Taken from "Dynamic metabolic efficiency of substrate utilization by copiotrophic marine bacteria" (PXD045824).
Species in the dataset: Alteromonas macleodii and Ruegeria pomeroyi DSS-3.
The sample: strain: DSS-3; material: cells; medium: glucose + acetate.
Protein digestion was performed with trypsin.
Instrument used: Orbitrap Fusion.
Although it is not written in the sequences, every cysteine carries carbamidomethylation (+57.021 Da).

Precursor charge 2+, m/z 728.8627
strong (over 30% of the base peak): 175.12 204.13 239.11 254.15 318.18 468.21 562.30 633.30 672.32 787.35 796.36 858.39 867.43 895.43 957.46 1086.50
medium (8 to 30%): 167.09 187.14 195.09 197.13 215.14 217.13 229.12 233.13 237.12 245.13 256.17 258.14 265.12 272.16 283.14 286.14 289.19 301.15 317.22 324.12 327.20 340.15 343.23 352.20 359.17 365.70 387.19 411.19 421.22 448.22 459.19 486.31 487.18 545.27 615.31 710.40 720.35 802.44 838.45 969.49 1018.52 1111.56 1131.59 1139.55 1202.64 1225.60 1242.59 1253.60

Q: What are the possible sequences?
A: LTGVEVADGMTHAR [99%]

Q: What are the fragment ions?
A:
858.39 → y8
672.32 → y6
1086.50 → y10
957.46 → y9
254.15 → b3-H2O
787.35 → y7
175.12 → y1
1242.59 → y12
215.14 → b2
258.14 → internal-TGV
187.14 → a2
720.35 → prec-NH3²⁺
286.14 → internal-GVE
197.13 → b2-H2O
387.19 → internal-TGVE
272.16 → b3
615.31 → y5

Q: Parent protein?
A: UDP-N-acetylmuramoyl-tripeptide--D-alanyl-D-alanine ligase (murF, Q5LU75, Ruegeria pomeroyi), residues 249 to 262.